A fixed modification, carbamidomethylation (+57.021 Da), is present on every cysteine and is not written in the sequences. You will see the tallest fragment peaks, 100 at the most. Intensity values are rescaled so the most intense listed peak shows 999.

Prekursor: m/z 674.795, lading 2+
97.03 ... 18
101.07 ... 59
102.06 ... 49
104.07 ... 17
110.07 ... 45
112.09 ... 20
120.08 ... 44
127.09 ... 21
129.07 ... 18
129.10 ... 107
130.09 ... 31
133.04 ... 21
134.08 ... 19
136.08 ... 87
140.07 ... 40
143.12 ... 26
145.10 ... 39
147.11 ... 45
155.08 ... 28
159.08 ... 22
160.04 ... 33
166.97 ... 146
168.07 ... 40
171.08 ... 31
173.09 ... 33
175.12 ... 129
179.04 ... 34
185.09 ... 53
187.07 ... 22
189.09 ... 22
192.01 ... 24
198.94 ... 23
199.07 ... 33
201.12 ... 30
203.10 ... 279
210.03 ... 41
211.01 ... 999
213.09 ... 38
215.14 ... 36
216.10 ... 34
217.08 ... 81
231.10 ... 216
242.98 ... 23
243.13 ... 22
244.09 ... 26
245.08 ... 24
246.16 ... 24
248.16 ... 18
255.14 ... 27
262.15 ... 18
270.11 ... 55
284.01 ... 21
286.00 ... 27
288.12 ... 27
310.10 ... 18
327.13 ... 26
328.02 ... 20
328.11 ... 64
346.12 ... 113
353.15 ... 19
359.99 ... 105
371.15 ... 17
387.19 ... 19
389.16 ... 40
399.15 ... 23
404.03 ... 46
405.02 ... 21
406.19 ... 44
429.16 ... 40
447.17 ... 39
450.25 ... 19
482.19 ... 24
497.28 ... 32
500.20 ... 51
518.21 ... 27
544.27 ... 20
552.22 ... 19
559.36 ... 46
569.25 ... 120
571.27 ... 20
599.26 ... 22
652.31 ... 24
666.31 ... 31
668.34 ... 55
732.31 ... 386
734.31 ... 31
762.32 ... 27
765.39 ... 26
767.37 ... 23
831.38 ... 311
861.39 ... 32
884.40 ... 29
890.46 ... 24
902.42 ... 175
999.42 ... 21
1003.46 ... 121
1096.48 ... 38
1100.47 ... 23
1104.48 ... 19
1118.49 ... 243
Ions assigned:
175.12  y1 +R
246.16  y2 +A
406.19  y3 +C
569.25  y4 +Y
732.31  y5 +Y
831.38  y6 +V
902.42  y7 +A
1003.46  y8 +T
1118.49  y9 +D
231.10  b2 +TE
346.12  b3 +D
447.17  b4 +T
518.21  b5 +A
389.16  y3-NH3
552.22  y4-NH3
1100.47  y9-H2O
213.09  b2-H2O
328.11  b3-H2O
429.16  b4-H2O
500.20  b5-H2O
599.26  b6-H2O
762.32  b7-H2O
203.10  a2
145.10  internal TA-CO
155.08  internal TA-H2O
173.09  internal TA
189.09  internal DT-CO
199.07  internal DT-H2O
217.08  internal DT
245.08  internal ED
270.11  internal DTA-H2O
288.12  internal DTA
327.13  internal YY
387.19  internal DTAV
102.06  immonium E
112.09  immonium R-NH3
133.04  immonium C(cam)
136.08  immonium Y
Peptide call: TEDTAVYYCAR - 0.99
Mods: only the fixed ones; Elemental formula: C57H85N15O21S; Share of listed intensity explained: 51%; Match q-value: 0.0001; Protein's organism: Homo sapiens; Precursor neutral mass: 1347.575 Da; Order taken from the database: T1-E2

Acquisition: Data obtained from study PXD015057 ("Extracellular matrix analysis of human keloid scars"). The sample derives from Homo sapiens. The sample: material: dermis (de-epithelialized skin); extract: 0.5 M sodium chloride (loosely bound ECM fraction). Proteins were digested with trypsin. The instrument was Q Exactive.